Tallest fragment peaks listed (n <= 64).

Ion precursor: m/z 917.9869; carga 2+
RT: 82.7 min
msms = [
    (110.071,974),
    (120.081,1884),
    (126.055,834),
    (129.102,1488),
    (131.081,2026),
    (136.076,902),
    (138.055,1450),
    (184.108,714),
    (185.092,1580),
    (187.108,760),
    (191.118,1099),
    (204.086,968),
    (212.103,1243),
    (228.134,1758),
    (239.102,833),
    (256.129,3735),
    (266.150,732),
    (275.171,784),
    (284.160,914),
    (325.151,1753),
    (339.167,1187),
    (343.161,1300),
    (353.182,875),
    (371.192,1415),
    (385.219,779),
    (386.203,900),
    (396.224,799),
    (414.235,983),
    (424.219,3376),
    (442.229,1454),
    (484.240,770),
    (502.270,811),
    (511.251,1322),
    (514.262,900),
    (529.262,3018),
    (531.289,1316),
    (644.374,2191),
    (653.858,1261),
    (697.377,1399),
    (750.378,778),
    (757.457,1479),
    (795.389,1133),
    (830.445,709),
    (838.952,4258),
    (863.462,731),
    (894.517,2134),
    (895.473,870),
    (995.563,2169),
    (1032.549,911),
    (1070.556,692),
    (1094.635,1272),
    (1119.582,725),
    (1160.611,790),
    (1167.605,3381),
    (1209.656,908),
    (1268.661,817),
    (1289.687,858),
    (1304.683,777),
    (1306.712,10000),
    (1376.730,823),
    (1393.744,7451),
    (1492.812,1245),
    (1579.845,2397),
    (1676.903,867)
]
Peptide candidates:
* [Carbamidomethyl]-TPSVSPDVTHLLQQQK, 80%
Measured neutral mass: 1833.959 Da
Fragment matches: imm(H) at 110.071, y_1-H2O at 129.102, a_1 at 131.081, internal PS at 185.092, internal SV at 187.108, a_2 at 228.134, b_2 at 256.129, internal PSV-H2O at 266.150, y_2 at 275.171, internal PSV at 284.160, b_3-H2O at 325.151, b_3 at 343.161, internal PSVS at 371.192, y_3-H2O at 385.219, y_3-NH3 at 386.203, a_4 at 414.235, b_4-H2O at 424.219, b_4 at 442.229, b_5-H2O at 511.251, y_4-NH3 at 514.262, b_5 at 529.262, y_4 at 531.289, y_5 at 644.374, y_11 2+ at 653.858, y_12 2+ at 697.377, y_6 at 757.457, y_15-NH3 2+ at 830.445, y_15 2+ at 838.952, y_7 at 894.517, y_8 at 995.563, y_9 at 1094.635, y_10 at 1209.656, y_11-NH3 at 1289.687, b_12 at 1304.683, y_11 at 1306.712, y_12-NH3 at 1376.730, y_12 at 1393.744, y_13 at 1492.812, y_14 at 1579.845, y_15 at 1676.903

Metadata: The sample is from Bos taurus. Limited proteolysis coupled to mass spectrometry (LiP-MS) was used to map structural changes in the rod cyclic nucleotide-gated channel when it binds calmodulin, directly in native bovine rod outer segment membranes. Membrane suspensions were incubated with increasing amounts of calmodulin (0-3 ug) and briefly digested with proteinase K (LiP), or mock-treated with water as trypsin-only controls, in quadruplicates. Sample conditions: material: rod outer segment membranes. Proteins were cut into peptides with trypsin. Instrument = Orbitrap Exploris 480; fragmentation = HCD.